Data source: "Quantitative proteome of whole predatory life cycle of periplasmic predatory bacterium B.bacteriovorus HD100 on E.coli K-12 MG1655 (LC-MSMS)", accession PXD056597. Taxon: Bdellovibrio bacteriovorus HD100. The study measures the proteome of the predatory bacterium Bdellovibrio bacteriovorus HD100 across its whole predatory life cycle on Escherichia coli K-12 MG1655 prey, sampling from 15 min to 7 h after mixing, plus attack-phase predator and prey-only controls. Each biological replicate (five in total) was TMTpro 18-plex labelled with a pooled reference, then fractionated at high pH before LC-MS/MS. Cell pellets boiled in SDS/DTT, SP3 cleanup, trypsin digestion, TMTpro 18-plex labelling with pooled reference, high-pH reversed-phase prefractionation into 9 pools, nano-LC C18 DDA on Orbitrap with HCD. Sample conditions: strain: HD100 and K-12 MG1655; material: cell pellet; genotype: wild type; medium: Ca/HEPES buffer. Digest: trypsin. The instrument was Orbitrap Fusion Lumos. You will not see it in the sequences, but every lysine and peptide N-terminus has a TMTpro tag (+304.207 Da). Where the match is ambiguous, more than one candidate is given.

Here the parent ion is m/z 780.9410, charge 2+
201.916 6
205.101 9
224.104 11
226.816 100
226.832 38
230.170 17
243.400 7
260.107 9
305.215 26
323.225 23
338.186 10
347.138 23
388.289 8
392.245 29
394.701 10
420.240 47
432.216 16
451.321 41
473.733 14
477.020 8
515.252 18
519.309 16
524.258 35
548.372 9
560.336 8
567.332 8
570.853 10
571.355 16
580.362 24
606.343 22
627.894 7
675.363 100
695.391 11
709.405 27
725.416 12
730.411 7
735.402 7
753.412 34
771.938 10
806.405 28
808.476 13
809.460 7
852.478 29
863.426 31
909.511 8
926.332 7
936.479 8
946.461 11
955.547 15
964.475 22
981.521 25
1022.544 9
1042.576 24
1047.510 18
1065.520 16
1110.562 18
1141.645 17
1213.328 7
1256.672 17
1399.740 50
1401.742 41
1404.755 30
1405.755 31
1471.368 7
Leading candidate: DVSFVEEK (0.99)
Modifications: only the fixed ones
Theoretical neutral mass: 1559.8692 Da
Precursor error: -1.1 ppm
Taxon: Bdellovibrio bacteriovorus
Fragment assignments: cleaved tag 305.215, a1 392.245, b1 420.240, y1 451.321, b2 519.309, y2 580.362, b3 606.343, y3 709.405, a4 725.416, b4-H2O 735.402, b4 753.412, precursor-H2O²⁺ 771.938, y4 808.476, b5 852.478, y5 955.547, b6 981.521, y6 1042.576, b7 1110.562, y7 1141.645